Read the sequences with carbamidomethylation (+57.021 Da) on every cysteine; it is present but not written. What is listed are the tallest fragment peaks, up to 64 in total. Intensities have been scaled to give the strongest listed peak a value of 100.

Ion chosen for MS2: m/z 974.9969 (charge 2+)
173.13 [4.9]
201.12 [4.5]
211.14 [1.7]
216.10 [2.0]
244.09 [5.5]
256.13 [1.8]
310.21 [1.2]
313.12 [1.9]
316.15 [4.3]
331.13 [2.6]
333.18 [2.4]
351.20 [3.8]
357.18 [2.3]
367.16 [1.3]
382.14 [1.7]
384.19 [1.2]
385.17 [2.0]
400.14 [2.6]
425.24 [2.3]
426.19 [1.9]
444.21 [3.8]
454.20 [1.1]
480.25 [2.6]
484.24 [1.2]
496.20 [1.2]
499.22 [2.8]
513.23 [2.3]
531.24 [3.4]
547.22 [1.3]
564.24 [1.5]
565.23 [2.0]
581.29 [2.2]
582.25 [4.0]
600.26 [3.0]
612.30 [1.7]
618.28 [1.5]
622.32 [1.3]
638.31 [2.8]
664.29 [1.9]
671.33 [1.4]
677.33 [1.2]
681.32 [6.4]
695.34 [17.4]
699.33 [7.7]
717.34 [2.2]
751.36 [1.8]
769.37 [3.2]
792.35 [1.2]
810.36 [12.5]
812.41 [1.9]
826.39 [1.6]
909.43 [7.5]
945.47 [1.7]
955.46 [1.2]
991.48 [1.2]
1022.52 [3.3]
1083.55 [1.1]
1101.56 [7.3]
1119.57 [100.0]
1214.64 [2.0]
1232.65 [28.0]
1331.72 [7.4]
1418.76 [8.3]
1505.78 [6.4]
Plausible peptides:
1. SLDQSSVIPLVDGGTEGFK, probability 99%
Chemical formula: C85H137N21O31
Calculated mass: 1947.9789 Da
Precursor mass error: +0.2 ppm
Explained intensity: 83%
Cleavages seen: 15 of 18
Measured neutral mass: 1947.979 Da
Order not fixed by the main ion series: S1-L2, G17-K19
Fragment annotation:
m/z 173.13: a2
m/z 201.12: b2
m/z 211.14: int. IP
m/z 216.10: int. QS
m/z 244.09: int. DQ
m/z 310.21: int. VIP
m/z 313.12: int. DQS-H2O
m/z 316.15: b3
m/z 331.13: int. DQS
m/z 351.20: y3
m/z 357.18: int. LDQ
m/z 425.24: int. PLVD
m/z 444.21: b4
m/z 480.25: y4
m/z 513.23: b5-H2O
m/z 531.24: b5
m/z 581.29: y5
m/z 600.26: b6-H2O
m/z 618.28: b6
m/z 638.31: y6
m/z 677.33: y7-H2O
m/z 695.34: y7
m/z 699.33: b7-H2O
m/z 717.34: b7
m/z 792.35: y8-H2O
m/z 810.36: y8
m/z 909.43: y9
m/z 1022.52: y10
m/z 1101.56: y11-H2O
m/z 1119.57: y11
m/z 1214.64: y12-H2O
m/z 1232.65: y12
m/z 1331.72: y13
m/z 1418.76: y14
m/z 1505.78: y15

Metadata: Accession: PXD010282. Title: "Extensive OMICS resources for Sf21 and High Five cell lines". Species in the dataset: Spodoptera frugiperda and Trichoplusia ni. Sample conditions: strain: High Five; material: cells; extract: tryptic peptides, high pH reversed-phase prefractionated; method: MaxQuant Andromeda peak list, HCD FTMS. Proteolysis: trypsin. Fragment m/z values are singly charged equivalents where a charge could be assigned, and as recorded otherwise.